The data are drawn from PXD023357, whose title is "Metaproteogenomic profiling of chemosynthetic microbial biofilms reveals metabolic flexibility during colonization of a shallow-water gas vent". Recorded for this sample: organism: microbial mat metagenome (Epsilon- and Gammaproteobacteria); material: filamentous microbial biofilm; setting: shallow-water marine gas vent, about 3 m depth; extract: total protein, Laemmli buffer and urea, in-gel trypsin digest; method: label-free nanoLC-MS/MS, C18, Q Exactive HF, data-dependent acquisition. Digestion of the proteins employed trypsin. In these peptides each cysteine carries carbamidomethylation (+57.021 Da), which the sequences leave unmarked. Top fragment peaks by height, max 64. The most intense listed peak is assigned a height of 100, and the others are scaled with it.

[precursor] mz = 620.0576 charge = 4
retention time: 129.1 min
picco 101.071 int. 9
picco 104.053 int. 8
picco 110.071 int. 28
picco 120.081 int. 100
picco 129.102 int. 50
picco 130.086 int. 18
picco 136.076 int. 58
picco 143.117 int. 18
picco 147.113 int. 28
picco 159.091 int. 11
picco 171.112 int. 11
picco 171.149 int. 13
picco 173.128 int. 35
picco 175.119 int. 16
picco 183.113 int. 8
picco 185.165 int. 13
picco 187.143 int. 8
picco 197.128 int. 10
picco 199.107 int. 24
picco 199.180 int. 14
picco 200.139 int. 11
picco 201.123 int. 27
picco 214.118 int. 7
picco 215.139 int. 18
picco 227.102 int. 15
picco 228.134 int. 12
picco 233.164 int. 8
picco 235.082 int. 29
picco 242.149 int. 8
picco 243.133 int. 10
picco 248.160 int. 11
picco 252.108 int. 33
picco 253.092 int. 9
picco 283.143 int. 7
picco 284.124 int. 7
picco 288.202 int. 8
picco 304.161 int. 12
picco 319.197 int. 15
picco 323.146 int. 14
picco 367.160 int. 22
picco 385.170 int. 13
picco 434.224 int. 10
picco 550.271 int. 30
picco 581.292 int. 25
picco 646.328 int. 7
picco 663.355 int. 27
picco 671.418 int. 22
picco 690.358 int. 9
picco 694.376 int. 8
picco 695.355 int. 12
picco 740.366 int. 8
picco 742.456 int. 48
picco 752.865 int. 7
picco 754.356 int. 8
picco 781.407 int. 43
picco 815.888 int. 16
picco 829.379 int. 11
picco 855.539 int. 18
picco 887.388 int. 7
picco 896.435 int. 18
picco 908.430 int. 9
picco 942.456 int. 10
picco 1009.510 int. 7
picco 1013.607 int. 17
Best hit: NHAGLGLFYDHDKLN(+0.98)SIFDATK - 99%
Molecular formula: C112H165N29O35
Mass error: -0.4 ppm
Cleavages seen: 15 of 21
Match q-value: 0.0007
Fragment annotation: 110.071: immonium H, 120.081: immonium F, 129.102: y1-H2O, 130.086: y1-NH3, 136.076: immonium Y, 143.117: internal GL-CO, 147.113: y1, 171.112: internal GL, 173.128: internal SI-CO, 183.113: internal SI-H2O, 201.123: internal SI, 228.134: internal GLG, 235.082: b2-NH3, 242.149: internal AGL, 248.160: y2, 252.108: b2, 253.092: internal DH, 319.197: y3, 323.146: b3, 434.224: y4, 550.271: b6, 581.292: y5, 646.328: b7-NH3, 663.355: b7, 694.376: y6, 695.355: y12++, 752.865: y13++, 781.407: y7, 896.435: y8, 1009.510: y9